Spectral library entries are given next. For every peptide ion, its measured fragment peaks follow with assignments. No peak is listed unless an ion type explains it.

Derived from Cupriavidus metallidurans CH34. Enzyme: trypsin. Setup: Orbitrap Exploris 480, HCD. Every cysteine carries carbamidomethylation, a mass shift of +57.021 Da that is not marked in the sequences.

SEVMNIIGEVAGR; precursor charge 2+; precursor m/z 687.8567
[175.12,18] y1+,[189.09,26] a2+,[217.08,92] b2+,[228.13,8] int. NI,[246.09,10] int. MN,[303.18,10] y3+,[316.15,39] b3+,[345.16,8] int. VMN
[402.25,17] y4+,[588.31,64] y6+,[701.40,100] y7+,[814.48,25] y8+,[928.52,62] y9+,[1059.57,44] y10+,[1158.63,9] y11+
Confidence: almost certain

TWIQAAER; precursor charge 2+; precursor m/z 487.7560
[102.05,12] E immonium,[112.09,9] R-NH3 immonium,[158.09,19] y1-NH3+,[159.09,9] W immonium,[175.12,100] y1+,[260.14,66] a2+,[287.13,6] y2-NH3+,[288.13,38] b2+
[375.20,6] y3+,[446.24,21] y4+,[557.27,12] y5-NH3+,[574.29,48] y5+,[687.38,87] y6+
Confidence: almost certain

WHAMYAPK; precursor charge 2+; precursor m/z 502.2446
[110.07,35] H immonium,[129.10,33] y1-H2O+,[130.09,9] y1-NH3+,[136.08,18] Y immonium,[141.10,3] int. AP-CO,[147.11,28] y1+,[159.09,53] W immonium,[169.10,3] int. AP
[175.09,3] int. AM-CO,[203.08,6] int. AM,[209.10,16] int. HA,[226.15,24] y2-H2O+,[244.17,100] y2+,[296.15,6] a2+,[315.20,15] y3+,[324.15,47] b2+
[340.14,6] int. HAM,[366.15,16] int. AMY,[395.18,15] b3+,[409.20,37] y7++,[437.19,4] int. AMYA,[478.27,7] y4+,[493.73,12] parent-NH3++,[526.22,6] b4+
[609.31,10] y5+,[661.29,3] a5+,[680.34,33] y6+,[689.29,7] b5+,[732.33,4] a6+,[760.32,7] b6+,[817.40,9] y7+
Confidence: almost certain